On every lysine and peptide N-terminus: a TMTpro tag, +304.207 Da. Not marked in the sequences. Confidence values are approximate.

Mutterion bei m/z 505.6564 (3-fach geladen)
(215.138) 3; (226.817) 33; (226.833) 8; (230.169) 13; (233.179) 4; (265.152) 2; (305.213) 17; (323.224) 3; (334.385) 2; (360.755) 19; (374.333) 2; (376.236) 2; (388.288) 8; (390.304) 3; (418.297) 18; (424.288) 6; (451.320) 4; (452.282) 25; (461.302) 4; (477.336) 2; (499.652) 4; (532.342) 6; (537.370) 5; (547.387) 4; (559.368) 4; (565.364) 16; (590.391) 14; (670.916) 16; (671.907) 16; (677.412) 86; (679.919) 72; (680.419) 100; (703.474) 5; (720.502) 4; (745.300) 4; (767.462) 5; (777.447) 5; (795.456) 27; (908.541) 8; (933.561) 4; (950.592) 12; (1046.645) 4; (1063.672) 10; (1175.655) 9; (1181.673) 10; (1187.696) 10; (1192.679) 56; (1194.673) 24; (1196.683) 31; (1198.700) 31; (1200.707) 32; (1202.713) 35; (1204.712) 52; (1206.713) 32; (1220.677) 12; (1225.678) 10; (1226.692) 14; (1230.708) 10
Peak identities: 720.502 (y3+ +IKR), 360.755 (y3++), 950.592 (y5+ +TE), 1063.672 (y6+ +L), 532.342 (y6++), 452.282 (b1+ +F), 565.364 (b2+ +L), 795.456 (b4+ +TE), 908.541 (b5+ +I), 670.916 (b6++ +K), 590.391 (y2-NH3+), 703.474 (y3-NH3+), 933.561 (y5-NH3+), 1046.645 (y6-NH3+), 777.447 (b4-H2O+), 424.288 (a1+), 537.370 (a2+), 767.462 (a4+), 499.652 (prec-H2O+++), 305.213 (intact tag)
Assignment: FLTEIKR
Confidence: 0.95
PTMs: only the fixed ones
Theoretical neutral mass: 1513.9477 Da
Error: -0.2 ppm
Intensity explained: 22%
Cleavages seen: 5 of 6
Protein match: Sec translocon accessory complex subunit YajC (yajC, Q6MKZ1)
Protein's organism: Bdellovibrio bacteriovorus
Residues the ladder does not order: T3-E4

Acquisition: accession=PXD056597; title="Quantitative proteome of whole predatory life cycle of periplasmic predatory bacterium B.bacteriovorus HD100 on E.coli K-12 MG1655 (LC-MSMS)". Source organism: Bdellovibrio bacteriovorus HD100. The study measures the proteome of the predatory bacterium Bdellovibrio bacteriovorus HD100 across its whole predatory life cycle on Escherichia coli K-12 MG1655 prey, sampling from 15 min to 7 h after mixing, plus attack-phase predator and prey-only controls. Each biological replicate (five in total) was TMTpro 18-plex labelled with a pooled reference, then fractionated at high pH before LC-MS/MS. Conditions of this sample: strain: HD100 and K-12 MG1655; material: cell pellet; genotype: wild type; medium: Ca/HEPES buffer. Peptides were produced with trypsin as the protease. Spectra from Orbitrap Fusion Lumos.